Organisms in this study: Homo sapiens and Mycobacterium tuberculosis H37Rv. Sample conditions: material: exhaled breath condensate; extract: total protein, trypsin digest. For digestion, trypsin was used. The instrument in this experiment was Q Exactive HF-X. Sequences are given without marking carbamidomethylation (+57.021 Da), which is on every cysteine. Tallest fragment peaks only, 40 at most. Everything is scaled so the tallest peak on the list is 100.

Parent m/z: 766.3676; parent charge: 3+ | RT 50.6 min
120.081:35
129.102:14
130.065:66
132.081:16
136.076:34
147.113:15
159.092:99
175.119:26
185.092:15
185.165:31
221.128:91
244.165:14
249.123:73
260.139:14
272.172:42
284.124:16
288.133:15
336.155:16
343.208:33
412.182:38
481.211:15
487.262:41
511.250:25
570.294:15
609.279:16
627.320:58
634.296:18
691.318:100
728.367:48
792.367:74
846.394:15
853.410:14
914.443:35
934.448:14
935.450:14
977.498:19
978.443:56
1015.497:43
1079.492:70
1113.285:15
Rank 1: TFSPGEQVTTAVTWTGM(ox)GSAPR
Probability correct: 99%
Other contenders: n/a
Chemical formula: C99H153N27O34S
Error: +0.7 ppm
Share of listed intensity explained: 79%
Bond coverage: 12 of 21
Residues the ladder does not order: T1-F2, P4-V8, T9-V12, G18-S19
Explained peaks:
| m/z | ion |
|---|---|
| 691.32 | y7 |
| 159.09 | imm W |
| 221.13 | a2 |
| 792.37 | y8 |
| 249.12 | b2 |
| 1079.49 | y10 |
| 627.32 | y7-CH4SO |
| 978.44 | y9 |
| 728.37 | y8-CH4SO |
| 1015.50 | y10-CH4SO |
| 272.17 | y2 |
| 487.26 | y5 |
| 412.18 | int PGEQ |
| 120.08 | imm F |
| 914.44 | y9-CH4SO |
| 343.21 | y3 |
| 175.12 | y1 |
| 511.25 | int PGEQV |
| 634.30 | y6 |
| 284.12 | int PGE |
| 336.16 | b3 |
| 288.13 | int TW |
| 481.21 | y9-NH3^2 |
| 846.39 | b8 |
| 185.09 | int SP |
| 260.14 | int TW-CO |